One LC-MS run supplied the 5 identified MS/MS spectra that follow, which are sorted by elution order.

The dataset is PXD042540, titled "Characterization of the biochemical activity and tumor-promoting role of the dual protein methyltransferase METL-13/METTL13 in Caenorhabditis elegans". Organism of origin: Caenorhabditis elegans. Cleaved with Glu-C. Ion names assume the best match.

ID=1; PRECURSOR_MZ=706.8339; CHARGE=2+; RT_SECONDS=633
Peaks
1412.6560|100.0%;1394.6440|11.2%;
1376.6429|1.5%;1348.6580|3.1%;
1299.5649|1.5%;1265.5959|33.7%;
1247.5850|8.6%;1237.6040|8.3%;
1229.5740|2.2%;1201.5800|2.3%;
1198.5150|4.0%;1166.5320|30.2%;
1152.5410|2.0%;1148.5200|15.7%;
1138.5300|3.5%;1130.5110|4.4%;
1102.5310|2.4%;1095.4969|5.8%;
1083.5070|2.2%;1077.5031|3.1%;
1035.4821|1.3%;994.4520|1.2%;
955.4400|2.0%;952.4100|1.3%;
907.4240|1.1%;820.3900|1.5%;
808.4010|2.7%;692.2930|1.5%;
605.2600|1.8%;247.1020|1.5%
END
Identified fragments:
808.4010: y8
955.4400: y9
1083.5070: y10
1198.5150: y11
1299.5649: y12
605.2600: b5
692.2930: b6
820.3900: b7
907.4240: b8
994.4520: b9
1095.4969: b10
1166.5320: b11
1265.5959: b12
1077.5031: b10-H2O
1102.5310: b11-CH4SO
1148.5200: b11-H2O
1247.5850: b12-H2O
1237.6040: a12
1412.6560: parent
First choice: LTDQM(ox)SKSSTAVE (high, 99%)
PTMs: oxidation on M5 | Mass error: +2.2 ppm | Source protein: Zinc finger CCCH domain-containing protein 15 homolog (F27D4.4, Q93618) | Species: Caenorhabditis elegans | Measured neutral mass: 1411.653 Da

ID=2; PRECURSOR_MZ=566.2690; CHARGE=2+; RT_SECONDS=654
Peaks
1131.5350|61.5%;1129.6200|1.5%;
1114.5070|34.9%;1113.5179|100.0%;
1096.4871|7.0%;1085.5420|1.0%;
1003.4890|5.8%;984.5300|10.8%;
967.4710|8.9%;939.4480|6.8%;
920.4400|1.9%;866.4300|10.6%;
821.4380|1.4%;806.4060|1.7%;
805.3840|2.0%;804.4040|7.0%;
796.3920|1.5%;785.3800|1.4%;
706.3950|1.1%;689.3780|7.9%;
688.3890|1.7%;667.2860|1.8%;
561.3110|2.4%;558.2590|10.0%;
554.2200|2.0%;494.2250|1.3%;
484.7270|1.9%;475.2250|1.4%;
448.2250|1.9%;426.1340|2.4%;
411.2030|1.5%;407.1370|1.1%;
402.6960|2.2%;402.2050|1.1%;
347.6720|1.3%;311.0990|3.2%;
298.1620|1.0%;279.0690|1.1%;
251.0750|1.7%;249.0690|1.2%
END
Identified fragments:
554.2200: y4
667.2860: y5
866.4300: y7
1003.4890: y8
706.3950: b6
821.4380: b7
448.2250: b4-NH3
561.3110: b5-NH3
688.3890: b6-H2O
689.3780: b6-NH3
804.4040: b7-NH3
402.2050: b7-H2O 2+
402.6960: b7-NH3 2+
967.4710: b8-NH3
First choice: QHAKLQDYE (high, 99%)
PTMs: none | Mass error: -10.8 ppm | Source protein: TropoNin T (tnt-3, A0A4V6M4Y3) | Species: Caenorhabditis elegans | Measured neutral mass: 1130.523 Da

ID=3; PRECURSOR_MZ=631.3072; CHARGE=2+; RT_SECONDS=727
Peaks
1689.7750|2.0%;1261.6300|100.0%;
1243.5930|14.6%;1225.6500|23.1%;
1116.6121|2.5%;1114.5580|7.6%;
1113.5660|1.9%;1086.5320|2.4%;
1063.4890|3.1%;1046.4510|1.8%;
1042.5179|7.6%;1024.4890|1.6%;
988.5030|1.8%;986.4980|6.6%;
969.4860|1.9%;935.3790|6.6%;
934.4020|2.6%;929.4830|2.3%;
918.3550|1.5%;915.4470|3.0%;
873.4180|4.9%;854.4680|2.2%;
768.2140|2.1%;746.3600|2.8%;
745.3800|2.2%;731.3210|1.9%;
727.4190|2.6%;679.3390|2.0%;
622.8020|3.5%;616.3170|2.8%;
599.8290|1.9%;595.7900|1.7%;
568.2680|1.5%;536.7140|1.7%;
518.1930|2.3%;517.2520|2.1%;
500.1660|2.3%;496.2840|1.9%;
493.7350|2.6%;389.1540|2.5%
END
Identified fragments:
745.3800: y6
389.1540: b3
517.2520: b4
616.3170: b5
873.4180: b7
986.4980: b8
1114.5580: b9
1113.5660: y9-NH3
969.4860: b8-NH3
622.8020: parent-NH3 2+
First choice: MEQKVEQLQE (fairly high, 90%)
PTMs: none | Mass error: -1.7 ppm | Source protein: Vitellogenin-5 (vit-5, P06125) | Species: Caenorhabditis elegans | Measured neutral mass: 1260.600 Da

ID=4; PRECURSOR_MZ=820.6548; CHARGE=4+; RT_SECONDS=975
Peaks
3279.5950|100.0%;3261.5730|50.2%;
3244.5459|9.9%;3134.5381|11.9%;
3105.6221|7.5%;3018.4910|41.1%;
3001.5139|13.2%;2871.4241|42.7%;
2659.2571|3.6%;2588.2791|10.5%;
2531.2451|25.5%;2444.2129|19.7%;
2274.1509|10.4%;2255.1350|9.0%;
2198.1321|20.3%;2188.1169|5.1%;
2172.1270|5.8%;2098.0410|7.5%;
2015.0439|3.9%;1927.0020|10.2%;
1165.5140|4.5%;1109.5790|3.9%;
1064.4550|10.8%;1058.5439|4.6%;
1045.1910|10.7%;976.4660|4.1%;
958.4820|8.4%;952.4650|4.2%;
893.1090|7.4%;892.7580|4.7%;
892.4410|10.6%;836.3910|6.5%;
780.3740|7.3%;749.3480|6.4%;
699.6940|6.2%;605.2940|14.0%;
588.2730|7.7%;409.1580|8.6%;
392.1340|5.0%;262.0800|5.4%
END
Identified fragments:
605.2940: y5
749.3480: y7
1165.5140: y12
1927.0020: b17
2444.2129: b23
2531.2451: b24
2588.2791: b25
892.4410: b26 3+
2871.4241: b28
3018.4910: b29
588.2730: y5-NH3
2098.0410: b19-NH3
2198.1321: b20-H2O
2255.1350: b21-H2O
3279.5950: parent
First choice: SKGKITYLKGEAMQYDLSTTGGNSGSPVFNE (fairly high, 90%)
PTMs: none | Mass error: +4.1 ppm | Source protein: Glutamyl endopeptidase (sspA, P0C1U8) | Species: Staphylococcus aureus | Measured neutral mass: 3278.590 Da

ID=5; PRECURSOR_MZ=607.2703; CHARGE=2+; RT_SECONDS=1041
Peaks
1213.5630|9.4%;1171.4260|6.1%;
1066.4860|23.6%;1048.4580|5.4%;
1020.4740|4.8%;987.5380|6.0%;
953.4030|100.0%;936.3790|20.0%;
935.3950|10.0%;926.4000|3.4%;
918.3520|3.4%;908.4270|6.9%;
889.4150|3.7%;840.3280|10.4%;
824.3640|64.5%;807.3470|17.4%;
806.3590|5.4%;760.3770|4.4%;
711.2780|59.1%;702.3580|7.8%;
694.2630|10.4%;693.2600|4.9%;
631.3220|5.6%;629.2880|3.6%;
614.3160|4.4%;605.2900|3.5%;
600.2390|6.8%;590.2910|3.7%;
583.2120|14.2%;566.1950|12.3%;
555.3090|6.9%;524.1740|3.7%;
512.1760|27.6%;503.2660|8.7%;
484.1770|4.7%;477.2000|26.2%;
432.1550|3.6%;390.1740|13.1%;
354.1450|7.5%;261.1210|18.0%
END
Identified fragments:
503.2660: y4
631.3220: y5
702.3580: y6
512.1760: b4
583.2120: b5
711.2780: b6
824.3640: b7
953.4030: b8
1066.4860: b9
566.1950: b5-NH3
693.2600: b6-H2O
935.3950: b8-H2O
936.3790: b8-NH3
1048.4580: b9-H2O
First choice: SM(ox)NYAQIELE (high, 99%)
PTMs: oxidation on M2 | Mass error: -5.9 ppm | Source protein: Dihydrolipoyllysine-residue succinyltransferase component of 2-oxoglutarate dehydrogenase complex, mitochondrial (dlst-1, O45148) | Species: Caenorhabditis elegans | Measured neutral mass: 1212.526 Da